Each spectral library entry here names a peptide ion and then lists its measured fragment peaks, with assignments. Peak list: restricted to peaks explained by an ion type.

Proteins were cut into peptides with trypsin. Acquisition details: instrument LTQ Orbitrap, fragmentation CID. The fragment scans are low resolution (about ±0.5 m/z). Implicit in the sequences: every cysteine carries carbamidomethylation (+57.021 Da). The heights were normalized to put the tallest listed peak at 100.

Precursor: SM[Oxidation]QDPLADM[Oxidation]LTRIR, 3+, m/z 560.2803
235.18		5 b2
478.25		3 b4
496.42		2 y8²⁺
531.33		18 y13³⁺
601.39		34 y10²⁺
658.74		22 y11²⁺
714.09		16 y12-H2O²⁺
722.83		100 y12²⁺
Estimated probability: 0.95

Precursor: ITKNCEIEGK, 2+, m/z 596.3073
204.15		12 y2
333.25		11 y3
446.12		7 y4
489.16		83 y8²⁺
530.93		19 y9-H2O²⁺
539.90		98 y9²⁺
587.10		61 precursor-H2O²⁺
735.16		15 y6
746.29		12 b6
849.23		100 y7
850.22		11 y7 13C
859.28		17 b7
860.35		4 b7 13C
970.34		3 b8-H2O
977.40		54 y8
978.44		5 y8 13C
988.21		38 b8
989.19		20 b8 13C
1028.46		3 b9-NH3
1078.32		11 y9
Estimated probability: 0.99